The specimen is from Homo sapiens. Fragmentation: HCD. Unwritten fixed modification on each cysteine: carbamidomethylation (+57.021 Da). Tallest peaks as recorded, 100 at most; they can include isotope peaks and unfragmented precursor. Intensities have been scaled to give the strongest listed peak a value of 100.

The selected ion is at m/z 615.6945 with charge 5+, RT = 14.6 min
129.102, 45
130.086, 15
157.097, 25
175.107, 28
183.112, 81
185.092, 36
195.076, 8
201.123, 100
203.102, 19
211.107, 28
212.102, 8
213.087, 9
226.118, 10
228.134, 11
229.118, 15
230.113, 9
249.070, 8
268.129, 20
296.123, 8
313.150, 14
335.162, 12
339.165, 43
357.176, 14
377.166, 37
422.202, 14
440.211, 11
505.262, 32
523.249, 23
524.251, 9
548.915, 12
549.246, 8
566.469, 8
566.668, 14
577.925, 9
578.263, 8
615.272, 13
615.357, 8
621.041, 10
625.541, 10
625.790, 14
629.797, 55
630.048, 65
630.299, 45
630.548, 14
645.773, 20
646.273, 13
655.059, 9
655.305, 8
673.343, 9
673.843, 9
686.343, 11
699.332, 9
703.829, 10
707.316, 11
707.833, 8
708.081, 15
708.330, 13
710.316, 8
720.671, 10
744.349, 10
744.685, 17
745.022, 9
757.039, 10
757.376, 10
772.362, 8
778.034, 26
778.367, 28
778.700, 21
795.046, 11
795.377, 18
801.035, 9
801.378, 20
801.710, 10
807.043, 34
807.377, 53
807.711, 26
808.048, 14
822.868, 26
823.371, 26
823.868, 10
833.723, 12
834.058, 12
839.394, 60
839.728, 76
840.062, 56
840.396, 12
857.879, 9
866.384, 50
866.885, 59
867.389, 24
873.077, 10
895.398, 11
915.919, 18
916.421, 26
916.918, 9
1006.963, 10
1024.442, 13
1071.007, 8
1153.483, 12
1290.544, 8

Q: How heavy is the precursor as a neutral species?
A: Take the m/z, subtract 1.00728, multiply what remains by 5, and you get 3073.436 Da.

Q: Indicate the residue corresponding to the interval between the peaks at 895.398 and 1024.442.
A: Here the gap is 129.044, a match for glutamate (E) with its residue mass of 129.043.

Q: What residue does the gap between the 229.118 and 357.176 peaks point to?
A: Between the peaks lies a gap of 128.058, matching glutamine (Q), for which the residue mass is 128.059.

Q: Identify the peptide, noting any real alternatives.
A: EVQTTPSTASNKVSPEKHEESTSDKKDD
Confidence in the match: 99%
Other candidates: -

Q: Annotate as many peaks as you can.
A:
mz,ion
249.070,y2
377.166,y3
505.262,y4
707.316,y6
895.398,y8
1024.442,y9
1153.483,y10
1290.544,y11
645.773,y11^2
822.868,y14^2
548.915,y14^3
866.384,y15^2
577.925,y15^3
915.919,y16^2
720.671,y19^3
744.349,y20^3
778.034,y21^3
807.043,y22^3
839.394,y23^3
873.077,y24^3
229.118,b2
357.176,b3
857.879,y15-17^2
211.107,b2-18
339.165,b3-18
440.211,b4-18
201.123,a2
157.097,int. PS-28
175.107,int. TT-28
185.092,int. PS
203.102,int. TT
212.102,int. QT-18
228.134,int. VQ
230.113,int. QT
549.246,y14^3 iso1
578.263,y15^3 iso1
646.273,y11^2 iso1
744.685,y20^3 iso1
745.022,y20^3 iso2
778.367,y21^3 iso1
778.700,y21^3 iso2
807.377,y22^3 iso1
807.711,y22^3 iso2
808.048,y22^3 iso3
823.371,y14^2 iso1
823.868,y14^2 iso2
839.728,y23^3 iso1
840.062,y23^3 iso2
840.396,y23^3 iso3
866.885,y15^2 iso1
867.389,y15^2 iso2
916.421,y16^2 iso1
916.918,y16^2 iso2

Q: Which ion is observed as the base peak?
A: The ion a2 gives the peak at m/z 201.123; it corresponds to the first 2 residues (EV), charge 1+, minus CO.

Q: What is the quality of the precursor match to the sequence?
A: The theoretical value, m/z 615.6937, yields a relative error of +1.2 ppm.